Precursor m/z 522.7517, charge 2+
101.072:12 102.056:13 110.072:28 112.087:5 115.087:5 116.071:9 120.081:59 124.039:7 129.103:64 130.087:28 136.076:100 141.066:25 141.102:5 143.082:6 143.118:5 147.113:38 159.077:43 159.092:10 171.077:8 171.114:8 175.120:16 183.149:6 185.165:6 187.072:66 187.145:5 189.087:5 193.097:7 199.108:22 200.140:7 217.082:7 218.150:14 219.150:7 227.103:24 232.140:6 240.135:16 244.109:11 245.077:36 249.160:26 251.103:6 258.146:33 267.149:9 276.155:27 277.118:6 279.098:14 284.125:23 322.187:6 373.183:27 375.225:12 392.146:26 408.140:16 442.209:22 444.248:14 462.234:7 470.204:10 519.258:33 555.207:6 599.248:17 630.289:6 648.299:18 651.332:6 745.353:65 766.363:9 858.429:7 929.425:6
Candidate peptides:
  GELPEGWEK	confident
Modified residues: none
Elemental formula: C47H69N11O16
Monoisotopic mass: 1043.4924 Da
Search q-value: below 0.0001
Protein match: Transketolase (NCU01328, F5HDV2)
Position in protein: 337-345
Taxon: Neurospora crassa
Observed mass: 1043.489 Da
Ion assignments: 147.113 -> y1, 276.155 -> y2, 462.234 -> y3, 519.258 -> y4, 648.299 -> y5, 745.353 -> y6, 373.183 -> y6²⁺, 858.429 -> y7, 187.072 -> b2, 129.103 -> y1-H2O, 130.087 -> y1-NH3, 258.146 -> y2-H2O, 630.289 -> y5-H2O, 159.077 -> a2, 284.125 -> internal PEG, 470.204 -> internal PEGW, 599.248 -> internal PEGWE, 102.056 -> immonium E, 159.092 -> immonium W

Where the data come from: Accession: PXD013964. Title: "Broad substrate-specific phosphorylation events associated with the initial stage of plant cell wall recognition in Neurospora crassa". organism=Neurospora crassa. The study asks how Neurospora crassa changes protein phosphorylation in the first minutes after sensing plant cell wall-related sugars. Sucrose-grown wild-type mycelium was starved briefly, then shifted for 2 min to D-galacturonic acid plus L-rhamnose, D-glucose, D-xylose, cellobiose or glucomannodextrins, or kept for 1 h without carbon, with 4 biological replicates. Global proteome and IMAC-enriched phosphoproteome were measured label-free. The digest was prepared with trypsin. MS used: Q Exactive.